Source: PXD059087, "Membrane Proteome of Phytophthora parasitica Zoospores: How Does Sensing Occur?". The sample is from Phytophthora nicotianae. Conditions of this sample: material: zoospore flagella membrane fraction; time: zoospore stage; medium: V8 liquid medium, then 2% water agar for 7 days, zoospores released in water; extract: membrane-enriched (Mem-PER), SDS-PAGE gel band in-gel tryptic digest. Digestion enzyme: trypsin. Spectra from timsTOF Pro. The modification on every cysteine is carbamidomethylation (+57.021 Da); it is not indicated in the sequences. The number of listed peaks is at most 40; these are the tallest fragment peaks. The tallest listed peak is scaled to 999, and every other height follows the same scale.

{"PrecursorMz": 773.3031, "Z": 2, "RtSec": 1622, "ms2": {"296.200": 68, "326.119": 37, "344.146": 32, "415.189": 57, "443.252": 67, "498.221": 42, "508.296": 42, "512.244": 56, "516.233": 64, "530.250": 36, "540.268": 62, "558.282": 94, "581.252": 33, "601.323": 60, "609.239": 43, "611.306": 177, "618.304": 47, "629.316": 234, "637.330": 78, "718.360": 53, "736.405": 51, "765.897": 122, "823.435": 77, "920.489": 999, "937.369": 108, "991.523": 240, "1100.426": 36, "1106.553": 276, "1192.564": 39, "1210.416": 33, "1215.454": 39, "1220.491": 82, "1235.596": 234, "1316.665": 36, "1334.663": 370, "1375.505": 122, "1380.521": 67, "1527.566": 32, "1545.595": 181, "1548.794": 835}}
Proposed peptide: GLCDYGTGHCVCF (90%)
Mods: only the fixed ones | Elemental formula: C64H92N18O21S3 | Share of listed intensity explained: 13% | Organism: Phytophthora nicotianae | Measured neutral mass: 1544.592 Da | Peptide ends: one end was not made by the enzyme | Residues the ladder does not order: G1-L2, G6-V11
Marked peaks:
  326.12 y2
  609.24 b5
  937.37 y8
  1100.43 y9
  1215.45 y10
  1220.49 b11
  1375.51 y11
  1380.52 b12
  1545.60 precursor